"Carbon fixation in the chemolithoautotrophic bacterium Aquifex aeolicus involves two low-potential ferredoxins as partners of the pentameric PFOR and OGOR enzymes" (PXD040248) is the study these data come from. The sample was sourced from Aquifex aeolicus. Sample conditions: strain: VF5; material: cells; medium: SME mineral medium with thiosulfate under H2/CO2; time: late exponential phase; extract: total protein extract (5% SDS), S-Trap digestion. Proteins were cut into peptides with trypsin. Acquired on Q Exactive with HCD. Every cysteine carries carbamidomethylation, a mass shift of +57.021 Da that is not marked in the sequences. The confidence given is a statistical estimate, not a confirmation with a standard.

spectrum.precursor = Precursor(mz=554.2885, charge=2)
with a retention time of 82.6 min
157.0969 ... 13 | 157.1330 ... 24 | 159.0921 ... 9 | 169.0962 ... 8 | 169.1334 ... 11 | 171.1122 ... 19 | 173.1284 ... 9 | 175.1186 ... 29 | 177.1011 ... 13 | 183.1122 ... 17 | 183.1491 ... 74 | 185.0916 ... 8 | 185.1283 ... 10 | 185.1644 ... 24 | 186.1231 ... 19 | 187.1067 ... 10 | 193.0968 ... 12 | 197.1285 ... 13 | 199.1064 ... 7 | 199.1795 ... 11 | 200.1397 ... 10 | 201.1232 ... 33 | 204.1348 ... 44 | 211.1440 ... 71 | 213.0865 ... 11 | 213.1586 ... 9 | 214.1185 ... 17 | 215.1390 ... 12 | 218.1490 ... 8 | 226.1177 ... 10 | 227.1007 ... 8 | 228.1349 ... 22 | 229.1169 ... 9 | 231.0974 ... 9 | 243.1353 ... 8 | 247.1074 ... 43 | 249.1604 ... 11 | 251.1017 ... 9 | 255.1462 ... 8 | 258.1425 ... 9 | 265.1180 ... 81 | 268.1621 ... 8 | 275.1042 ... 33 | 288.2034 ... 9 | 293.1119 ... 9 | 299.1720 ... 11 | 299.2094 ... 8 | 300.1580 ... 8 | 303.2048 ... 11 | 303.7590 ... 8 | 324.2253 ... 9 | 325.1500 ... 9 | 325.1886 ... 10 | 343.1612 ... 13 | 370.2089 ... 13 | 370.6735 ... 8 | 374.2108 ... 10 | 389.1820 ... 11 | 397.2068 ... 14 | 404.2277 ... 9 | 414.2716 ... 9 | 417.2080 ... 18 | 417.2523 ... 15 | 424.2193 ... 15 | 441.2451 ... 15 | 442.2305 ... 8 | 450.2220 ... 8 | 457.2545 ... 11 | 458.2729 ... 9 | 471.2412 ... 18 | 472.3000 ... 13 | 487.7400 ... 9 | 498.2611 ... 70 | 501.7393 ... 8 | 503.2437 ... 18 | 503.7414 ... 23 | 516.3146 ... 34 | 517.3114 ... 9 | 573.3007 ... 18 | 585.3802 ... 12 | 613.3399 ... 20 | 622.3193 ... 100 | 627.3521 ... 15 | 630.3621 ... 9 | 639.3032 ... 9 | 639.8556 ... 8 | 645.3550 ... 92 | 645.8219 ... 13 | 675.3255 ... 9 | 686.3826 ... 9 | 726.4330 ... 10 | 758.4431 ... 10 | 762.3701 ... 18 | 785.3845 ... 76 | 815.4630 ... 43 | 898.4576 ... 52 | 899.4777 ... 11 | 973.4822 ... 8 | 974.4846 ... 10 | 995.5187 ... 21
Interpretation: EYGIEVNVGK
Reliability: 0.99
Other contenders: none close
Modified residues: none
Elemental formula: C49H78N12O17
Intensity explained: 25%
Cleavages seen: 7 of 9
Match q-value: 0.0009
Organism: Aquifex aeolicus
Neutral mass: 1106.562 Da
Identified fragments: 645.3550 = y6, 265.1180 = a2, 204.1348 = y2, 815.4630 = y8, 516.3146 = y5, 275.1042 = b2-H2O, 186.1231 = y2-H2O, 627.3521 = y6-H2O, 417.2523 = y4, 370.2089 = int. VNVG, 343.1612 = int. EVN, 303.2048 = y3, 758.4431 = y7, 187.1067 = y2-NH3, 293.1119 = b2, 325.1500 = int. EVN-H2O, 442.2305 = int. EVNV, 300.1580 = int. GIE